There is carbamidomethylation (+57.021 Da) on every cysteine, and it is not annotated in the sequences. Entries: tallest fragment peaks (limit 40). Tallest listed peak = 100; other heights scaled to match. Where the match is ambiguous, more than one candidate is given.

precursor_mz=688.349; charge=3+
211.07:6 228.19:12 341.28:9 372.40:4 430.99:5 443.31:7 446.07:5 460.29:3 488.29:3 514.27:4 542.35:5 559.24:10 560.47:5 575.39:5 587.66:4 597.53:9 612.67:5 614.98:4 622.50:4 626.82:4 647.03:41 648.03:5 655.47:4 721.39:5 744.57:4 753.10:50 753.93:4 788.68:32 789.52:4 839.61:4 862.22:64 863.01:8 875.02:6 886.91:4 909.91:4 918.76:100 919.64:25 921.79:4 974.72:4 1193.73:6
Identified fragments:
- 1193.73: y10
- 597.53: y10^2
- 647.03: y11^2
- 753.10: y13^2
- 788.68: y14^2
- 862.22: y15^2
- 918.76: y16^2
- 228.19: b2
- 341.28: b3
- 488.29: b4
- 559.24: b5
- 211.07: b2-NH3
- 542.35: b5-NH3
- 460.29: a4
Match: VQIFAPDVPQM[Oxidation]HVVDHSK (prob. 90%)
Modifications: oxidation on M11; Molecular formula: C92H143N25O27S; Calculated monoisotopic mass: 2062.0306 Da; Share of listed intensity explained: 71%; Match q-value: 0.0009; Measured neutral mass: 2062.025 Da; Order not shown by the fragments: V1-Q2, P6-D7, P9-K18

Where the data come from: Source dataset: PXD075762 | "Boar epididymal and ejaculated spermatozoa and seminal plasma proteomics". This one is from Sus scrofa domesticus. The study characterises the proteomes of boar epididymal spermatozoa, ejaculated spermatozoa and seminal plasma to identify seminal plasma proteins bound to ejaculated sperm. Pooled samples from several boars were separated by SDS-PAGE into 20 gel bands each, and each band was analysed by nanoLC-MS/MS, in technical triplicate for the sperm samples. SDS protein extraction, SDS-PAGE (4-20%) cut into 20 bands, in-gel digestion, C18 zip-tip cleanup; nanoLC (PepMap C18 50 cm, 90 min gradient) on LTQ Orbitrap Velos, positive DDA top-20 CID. Sample details: strain: Pietrain; material: epididymal spermatozoa; health: mature fertile; fraction: gel band 14; extract: SDS extraction, SDS-PAGE in-gel tryptic digest. The proteins had been digested by trypsin. Measured on LTQ Orbitrap Velos (CID). Fragment m/z values are accurate only to about 0.5.